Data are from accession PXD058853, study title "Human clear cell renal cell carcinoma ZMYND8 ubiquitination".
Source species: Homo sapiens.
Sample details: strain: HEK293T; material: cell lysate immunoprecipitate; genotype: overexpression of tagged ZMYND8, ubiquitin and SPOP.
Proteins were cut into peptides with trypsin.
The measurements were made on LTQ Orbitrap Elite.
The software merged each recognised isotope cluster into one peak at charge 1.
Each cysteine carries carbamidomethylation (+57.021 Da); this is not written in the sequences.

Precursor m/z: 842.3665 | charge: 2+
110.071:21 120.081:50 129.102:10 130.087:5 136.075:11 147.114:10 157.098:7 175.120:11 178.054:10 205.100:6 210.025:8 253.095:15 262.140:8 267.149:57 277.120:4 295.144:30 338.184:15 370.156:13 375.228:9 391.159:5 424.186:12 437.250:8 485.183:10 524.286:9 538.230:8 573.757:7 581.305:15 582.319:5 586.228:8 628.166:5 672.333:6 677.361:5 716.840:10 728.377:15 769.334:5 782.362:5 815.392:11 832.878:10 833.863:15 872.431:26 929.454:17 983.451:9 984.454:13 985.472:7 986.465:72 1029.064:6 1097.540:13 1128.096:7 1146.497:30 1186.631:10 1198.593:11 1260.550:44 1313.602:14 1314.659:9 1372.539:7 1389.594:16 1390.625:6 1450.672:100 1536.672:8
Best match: FFENCGGGSFGSVYR
Assignment confidence: secure
Next best: none
Theoretical neutral mass: 1682.7147 Da | Intensity explained: 54% | Bond coverage: 13 of 14 | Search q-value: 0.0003 | Species: Homo sapiens | Measured neutral mass: 1682.718 Da | Order taken from the database: G8-S9
Fragment assignments:
y(1) 175.120
y(2) 338.184
y(3) 437.250
y(4) 524.286
y(5) 581.305
y(6) 728.377
y(8) 872.431
y(9) 929.454
y(10) 986.465
y(11) 1146.497
y(11) 2+ 573.757
y(12) 1260.550
y(13) 1389.594
y(14) 1536.672
b(2) 295.144
b(3) 424.186
b(4) 538.230
a(2) 267.149
prec-NH3 2+ 833.863
int FG 205.100
int FE 277.120
Imm-F 120.081
Imm-Y 136.075